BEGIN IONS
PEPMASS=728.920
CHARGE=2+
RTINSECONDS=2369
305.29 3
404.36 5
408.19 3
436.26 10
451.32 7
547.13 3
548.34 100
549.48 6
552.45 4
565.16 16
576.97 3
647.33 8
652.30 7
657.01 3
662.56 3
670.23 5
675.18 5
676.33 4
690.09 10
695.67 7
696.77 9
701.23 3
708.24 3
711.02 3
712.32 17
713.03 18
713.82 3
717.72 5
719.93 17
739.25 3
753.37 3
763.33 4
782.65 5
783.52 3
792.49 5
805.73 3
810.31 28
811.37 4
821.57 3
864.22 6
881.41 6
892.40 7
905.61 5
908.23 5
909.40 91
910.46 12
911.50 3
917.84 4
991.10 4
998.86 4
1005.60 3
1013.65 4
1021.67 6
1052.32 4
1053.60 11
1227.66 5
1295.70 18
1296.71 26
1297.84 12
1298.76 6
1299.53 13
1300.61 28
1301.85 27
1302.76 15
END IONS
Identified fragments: 451.32 y1; 548.34 y2; 647.33 y3; 1021.67 y7; 436.26 b1; 565.16 b2; 652.30 b3; 739.25 b4; 810.31 b5; 909.40 b6; 547.13 b2-18; 408.19 a1; 881.41 a6; 719.93 prec-18^2; 549.48 y2 isotope; 811.37 b5 isotope; 910.46 b6 isotope
Ranking:
1. [TMTpro]-MESSAVPK[TMTpro] [99%]
Modifications: a TMTpro tag on the N-terminus and a TMTpro tag on K8 | Calculated mass: 1455.8252 Da | Intensity explained: 49% | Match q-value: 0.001 | Protein's organism: Mus musculus | Neutral mass: 1455.825 Da

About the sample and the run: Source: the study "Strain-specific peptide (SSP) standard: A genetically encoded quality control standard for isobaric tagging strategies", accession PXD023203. Material from Mus musculus was analysed. Sample conditions: material: liver; mixed channels: liver from 8 mouse strains (129S1/SvImJ, A/J, C57BL/6J, CAST/EiJ, NOD/ShiLtJ, NZO/HlLtJ, PWK/PhJ, WSB/EiJ). Proteolytic enzyme: trypsin. Instrument used: Orbitrap Eclipse. Fragmentation used: CID. MS2 resolution: low (0.5 m/z tolerance).